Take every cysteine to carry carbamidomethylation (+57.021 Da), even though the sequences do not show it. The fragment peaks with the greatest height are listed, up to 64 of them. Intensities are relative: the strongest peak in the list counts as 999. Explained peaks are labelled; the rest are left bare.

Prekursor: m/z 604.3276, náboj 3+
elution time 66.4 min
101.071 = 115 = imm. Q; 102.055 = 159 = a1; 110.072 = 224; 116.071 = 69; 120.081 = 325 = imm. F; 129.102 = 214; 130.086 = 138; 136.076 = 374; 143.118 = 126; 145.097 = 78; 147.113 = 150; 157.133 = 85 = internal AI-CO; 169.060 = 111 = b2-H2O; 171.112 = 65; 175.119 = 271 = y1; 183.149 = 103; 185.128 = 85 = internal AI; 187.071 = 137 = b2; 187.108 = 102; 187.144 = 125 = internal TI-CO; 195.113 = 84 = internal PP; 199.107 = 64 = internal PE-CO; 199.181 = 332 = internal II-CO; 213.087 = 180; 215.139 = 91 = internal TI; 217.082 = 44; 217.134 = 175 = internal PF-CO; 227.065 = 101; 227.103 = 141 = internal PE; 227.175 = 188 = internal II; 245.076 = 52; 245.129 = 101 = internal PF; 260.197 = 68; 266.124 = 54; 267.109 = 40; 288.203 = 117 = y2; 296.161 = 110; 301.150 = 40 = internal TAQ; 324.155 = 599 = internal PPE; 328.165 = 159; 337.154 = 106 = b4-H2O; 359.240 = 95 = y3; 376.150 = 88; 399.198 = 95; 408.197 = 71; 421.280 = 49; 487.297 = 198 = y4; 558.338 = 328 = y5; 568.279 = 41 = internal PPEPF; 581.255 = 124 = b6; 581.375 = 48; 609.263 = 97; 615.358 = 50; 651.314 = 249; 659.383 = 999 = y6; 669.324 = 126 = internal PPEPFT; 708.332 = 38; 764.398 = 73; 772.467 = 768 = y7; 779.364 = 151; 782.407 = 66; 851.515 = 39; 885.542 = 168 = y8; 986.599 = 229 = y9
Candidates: {"EGAPPEPFTIITAQAIR": "secure, 99%"}
Mods: none | Molecular formula: C82H131N21O25 | Precursor mass error: -0.8 ppm | Explained intensity: 65% | Order taken from the database: E1-G2, A3-E6, P7-F8

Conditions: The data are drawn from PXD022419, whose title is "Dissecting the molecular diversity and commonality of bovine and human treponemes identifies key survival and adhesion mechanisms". Recorded for this sample: material: cell pellet. Peptides were generated by digestion with trypsin. The mass spectrometer used for acquisition was Q Exactive.